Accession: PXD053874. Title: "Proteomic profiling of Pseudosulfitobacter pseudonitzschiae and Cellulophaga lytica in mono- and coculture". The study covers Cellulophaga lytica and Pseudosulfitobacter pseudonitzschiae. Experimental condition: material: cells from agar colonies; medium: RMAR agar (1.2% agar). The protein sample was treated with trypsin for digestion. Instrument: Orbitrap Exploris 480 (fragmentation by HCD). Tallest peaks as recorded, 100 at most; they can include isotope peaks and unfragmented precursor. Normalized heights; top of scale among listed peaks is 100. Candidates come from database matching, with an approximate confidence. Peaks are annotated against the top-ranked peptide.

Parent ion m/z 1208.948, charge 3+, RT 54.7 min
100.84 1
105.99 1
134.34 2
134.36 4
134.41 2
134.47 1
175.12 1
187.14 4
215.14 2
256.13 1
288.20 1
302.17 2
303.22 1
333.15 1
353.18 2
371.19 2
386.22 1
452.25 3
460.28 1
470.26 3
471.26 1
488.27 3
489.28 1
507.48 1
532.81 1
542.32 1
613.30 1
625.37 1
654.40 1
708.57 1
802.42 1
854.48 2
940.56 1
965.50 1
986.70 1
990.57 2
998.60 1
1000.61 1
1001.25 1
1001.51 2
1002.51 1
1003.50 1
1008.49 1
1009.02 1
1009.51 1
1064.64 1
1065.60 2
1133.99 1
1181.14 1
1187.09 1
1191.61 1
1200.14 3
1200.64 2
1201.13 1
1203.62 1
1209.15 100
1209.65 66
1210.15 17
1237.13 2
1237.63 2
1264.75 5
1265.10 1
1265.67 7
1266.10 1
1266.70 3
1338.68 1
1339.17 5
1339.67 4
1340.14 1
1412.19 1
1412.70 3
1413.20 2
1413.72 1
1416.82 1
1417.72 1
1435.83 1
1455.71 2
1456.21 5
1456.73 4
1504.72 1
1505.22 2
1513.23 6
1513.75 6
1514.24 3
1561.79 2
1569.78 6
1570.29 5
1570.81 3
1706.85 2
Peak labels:
y25(2+) 13C 1456.21
a2 187.14
b5-H2O 470.26
y24(2+) 13C 1412.70
b5 488.27
y25(2+) 1455.71
b4-H2O 371.19
y24(2+) 13C2 1413.20
b2 215.14
y7 854.48
b3 302.17
y23(2+) 1338.68
y1 175.12
a5 460.28
y22(2+) 1265.10
b8 802.42
y9 1064.64
y9(2+) 532.81
y17(2+) 1008.49
y5 654.40
y24(2+) 1412.19
y2 303.22
b5 13C 489.28
b5-H2O 13C 471.26
Proposed peptide: TLSSVINSFFGTNQLSQFMDQTNPLAEITHKR [good]
Mods: none
Formula: C159H250N44O51S
Calculated mass: 3623.8042 Da
Explained intensity: 13%
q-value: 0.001
Stretches of unproven order: T1-L2, S4-V5, I6-N7, G11-L15, S16-N23, P24-L25, A26-E27, I28-H30